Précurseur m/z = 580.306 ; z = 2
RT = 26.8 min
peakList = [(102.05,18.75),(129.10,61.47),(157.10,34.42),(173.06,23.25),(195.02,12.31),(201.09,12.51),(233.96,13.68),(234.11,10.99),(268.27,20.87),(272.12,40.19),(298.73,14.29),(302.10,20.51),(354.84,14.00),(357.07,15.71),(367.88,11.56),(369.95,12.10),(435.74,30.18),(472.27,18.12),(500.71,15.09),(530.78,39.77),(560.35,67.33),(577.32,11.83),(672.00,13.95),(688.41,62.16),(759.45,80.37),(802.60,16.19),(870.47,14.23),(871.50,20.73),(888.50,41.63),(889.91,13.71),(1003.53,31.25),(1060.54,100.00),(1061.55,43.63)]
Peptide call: VGDEAQSKRGI - secure
PTMs: none
Intensity explained: 71%
Bond coverage: 6 of 10
Order not shown by the fragments: S7-I11
Assignments: E immonium 102.05 | a2+ 129.10 | b2+ 157.10 | int. GD 173.06 | int. EA 201.09 | b3+ 272.12 | int. GDE 302.10 | y8-H2O++ 435.74 | y10++ 530.78 | y5+ 560.35 | y6+ 688.41 | y7+ 759.45 | y8-H2O+ 870.47 | y8+ 888.50 | y9+ 1003.53 | y10+ 1060.54

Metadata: The sample is from Homo sapiens. Sample details: material: peripheral blood mononuclear cells; clinical group: acute myeloid leukemia; extract: HLA-bound peptides (immunoprecipitation). Digestion: none; peptides measured without protease treatment. Fragmentation was done with HCD.